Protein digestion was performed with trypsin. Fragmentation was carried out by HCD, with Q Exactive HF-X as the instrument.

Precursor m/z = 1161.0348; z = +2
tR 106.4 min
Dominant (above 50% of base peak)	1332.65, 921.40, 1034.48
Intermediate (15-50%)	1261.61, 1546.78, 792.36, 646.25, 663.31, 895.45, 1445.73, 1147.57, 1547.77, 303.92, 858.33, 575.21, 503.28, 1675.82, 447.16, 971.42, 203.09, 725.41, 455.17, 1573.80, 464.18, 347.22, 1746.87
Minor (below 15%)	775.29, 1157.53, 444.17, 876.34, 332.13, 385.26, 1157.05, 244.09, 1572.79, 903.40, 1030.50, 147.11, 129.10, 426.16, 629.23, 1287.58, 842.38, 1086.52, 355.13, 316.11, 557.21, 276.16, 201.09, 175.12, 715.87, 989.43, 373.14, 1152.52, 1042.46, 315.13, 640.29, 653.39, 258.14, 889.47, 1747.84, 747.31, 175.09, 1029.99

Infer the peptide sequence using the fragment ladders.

The precursor m/z of 1161.0348 at charge 2+ translates to a neutral mass of 2320.055 Da.

Series: y; read from: C-terminus; start: water plus a proton (19.018):
y1 147.11: +128.09 = K
y2 276.16: +129.05 = E
y(n) 503.28: +227.12 = perhaps A + R, or L/I + N, or Q + V (order unknown)
y(n) 663.31: +160.03 = C(+57.02)
y(n) 792.36: +129.05 = E
y(n) 921.40: +129.04 = E
y(n) 1034.48: +113.08 = L/I
y(n) 1147.57: +113.09 = L/I
y(n) 1261.61: +114.04 = N
y(n) 1332.65: +71.04 = A
y(n) 1445.73: +113.08 = L/I
y(n) 1546.78: +101.05 = T
y(n) 1675.82: +129.04 = E
y(n) 1746.87: +71.05 = A
The gap from the last y ion to the whole peptide (MH+) is 574.19, which corresponds to a stretch of undetermined residues

The b ions, taken from the N-terminus, build up from a proton (1.007):
b2 203.09: +202.08 = perhaps A + M, or T + T (order unknown)
b3 332.13: +129.04 = E
b4 447.16: +115.03 = D
b5 575.21: +128.05 = Q
b6 646.25: +71.04 = A
b8 876.34: +230.09 = perhaps E + T, or M + V (order unknown)
b9 989.43: +113.09 = L/I

That gives (202.08 Da)EDQAETLANLLEEC[Carbamidomethyl](227.12 Da)EK; these steps do not settle the rest. Leu and Ile weigh the same, so both are written L.

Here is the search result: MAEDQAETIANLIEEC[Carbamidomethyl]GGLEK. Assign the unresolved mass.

202.08 Da is MA, whose residues add up to 202.078.
227.12 Da is GGL, whose residues add up to 227.127.
The peptide's calculated mass is 2320.056 Da.

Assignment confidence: 99%
Annotation: 129.10 y1-H2O; 147.11 y1; 175.09 a2; 201.09 int. AE; 203.09 b2; 244.09 int. DQ; 258.14 y2-H2O; 276.16 y2; 315.13 int. DQA; 316.11 int. AED; 332.13 b3; 355.13 int. EDQ-H2O; 373.14 int. EDQ; 447.16 b4; 503.28 y5; 557.21 b5-H2O; 575.21 b5; 629.23 b6-NH3; 646.25 b6; 663.31 y6; 792.36 y7; 858.33 b8-H2O; 876.34 b8; 903.40 y8-H2O; 921.40 y8; 971.42 b9-H2O; 989.43 b9; 1034.48 y9; 1042.46 b10-H2O; 1086.52 y20-H2O^2+; 1147.57 y10; 1152.52 precursor-NH3^2+; 1261.61 y11; 1332.65 y12; 1445.73 y13; 1546.78 y14; 1675.82 y15; 1746.87 y16